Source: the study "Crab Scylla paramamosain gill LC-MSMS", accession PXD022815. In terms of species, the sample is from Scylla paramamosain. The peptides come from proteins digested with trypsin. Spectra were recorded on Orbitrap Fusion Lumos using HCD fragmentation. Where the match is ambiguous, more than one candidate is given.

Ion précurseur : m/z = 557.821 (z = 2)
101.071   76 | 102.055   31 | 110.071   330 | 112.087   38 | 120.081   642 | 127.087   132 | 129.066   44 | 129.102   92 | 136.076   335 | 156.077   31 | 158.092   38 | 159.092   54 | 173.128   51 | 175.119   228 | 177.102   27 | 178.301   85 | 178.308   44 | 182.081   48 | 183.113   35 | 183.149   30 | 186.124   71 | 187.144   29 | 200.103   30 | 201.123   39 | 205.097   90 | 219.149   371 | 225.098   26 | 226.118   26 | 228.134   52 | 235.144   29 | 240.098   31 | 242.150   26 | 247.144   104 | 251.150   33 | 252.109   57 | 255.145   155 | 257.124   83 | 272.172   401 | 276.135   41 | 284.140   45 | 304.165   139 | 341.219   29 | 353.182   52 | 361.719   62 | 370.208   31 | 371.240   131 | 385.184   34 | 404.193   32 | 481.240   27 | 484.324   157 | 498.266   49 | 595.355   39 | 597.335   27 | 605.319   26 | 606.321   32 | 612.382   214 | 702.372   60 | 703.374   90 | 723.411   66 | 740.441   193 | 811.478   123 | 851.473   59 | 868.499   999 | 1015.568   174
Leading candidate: VFGAQQLVPR
ID confidence: 99%
Elemental formula: C51H83N15O13 | Matched intensity: 69% | Precursor neutral mass: 1113.627 Da
Explained peaks: immonium Q at 101.071 | immonium R-NH3 at 112.087 | immonium F at 120.081 | int. GA at 129.066 | y1-NH3 at 158.092 | y1 at 175.119 | int. FG-CO at 177.102 | int. AQ at 200.103 | int. FG at 205.097 | a2 at 219.149 | int. QL at 242.150 | b2 at 247.144 | y2-NH3 at 255.145 | int. QQ at 257.124 | y2 at 272.172 | int. FGA at 276.135 | b3 at 304.165 | int. QLV at 341.219 | int. QQL at 370.208 | y3 at 371.240 | int. GAQQ at 385.184 | int. FGAQ at 404.193 | y4 at 484.324 | y5-NH3 at 595.355 | y5 at 612.382 | y6-NH3 at 723.411 | y6 at 740.441 | y7 at 811.478 | y8-NH3 at 851.473 | y8 at 868.499 | y9 at 1015.568